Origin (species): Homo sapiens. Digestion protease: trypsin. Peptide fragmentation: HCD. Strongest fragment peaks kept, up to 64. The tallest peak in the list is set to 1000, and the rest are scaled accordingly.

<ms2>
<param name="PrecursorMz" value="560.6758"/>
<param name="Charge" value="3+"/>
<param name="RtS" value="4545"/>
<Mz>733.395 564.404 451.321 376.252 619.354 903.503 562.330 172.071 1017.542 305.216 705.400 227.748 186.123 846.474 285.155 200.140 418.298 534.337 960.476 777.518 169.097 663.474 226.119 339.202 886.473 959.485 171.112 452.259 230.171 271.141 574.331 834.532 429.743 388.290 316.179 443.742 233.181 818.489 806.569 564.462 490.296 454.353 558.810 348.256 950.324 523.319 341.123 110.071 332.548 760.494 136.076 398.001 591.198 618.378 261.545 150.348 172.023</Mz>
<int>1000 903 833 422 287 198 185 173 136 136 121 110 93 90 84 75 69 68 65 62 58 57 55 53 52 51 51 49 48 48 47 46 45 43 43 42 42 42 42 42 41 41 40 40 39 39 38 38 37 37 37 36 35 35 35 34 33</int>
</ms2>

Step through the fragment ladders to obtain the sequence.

The precursor appears at m/z 560.6758 with charge 3+; its neutral mass is 1679.006 Da.

Starting from water plus a proton (19.018), the y series reads from the C-terminus:
y1 451.321: +432.303 = K(+304.21)
y2 564.404: +113.083 = L/I
y3 663.474: +99.070 = V
y4 777.518: +114.044 = N
y5 834.532: +57.014 = G
Taking the last y ion from MH+ leaves 845.48 = residues left unassigned

b ladder (N-terminus first), start = proton (1.007):
b1 376.252: +375.245 = A with the terminal +304.21
b2 562.330: +186.078 = W
b3 619.354: +57.024 = G
b4 733.395: +114.041 = N
b5 846.474: +113.079 = L/I
b6 903.503: +57.029 = G
b7 1017.542: +114.039 = N
From the last b ion up to MH+ less water: 644.46 = residues left unassigned

Matched peptide: (+304.21)-AWGNLGNVLK(+304.21). Calculated mass: 1679.002 Da. The steps do not tell L from I, so the letters chosen there are not shown by the ladders.

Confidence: 99%
Peak annotations: 451.321 = y1, 564.404 = y2, 663.474 = y3, 777.518 = y4, 834.532 = y5, 376.252 = b1, 562.330 = b2, 619.354 = b3, 733.395 = b4, 846.474 = b5, 903.503 = b6, 1017.542 = b7, 760.494 = y4-NH3, 886.473 = b6-NH3, 348.256 = a1, 534.337 = a2, 705.400 = a4, 818.489 = a5, 171.112 = int LG, 172.071 = int GN, 271.141 = int GNV, 285.155 = int GNL, 305.216 = cleaved tag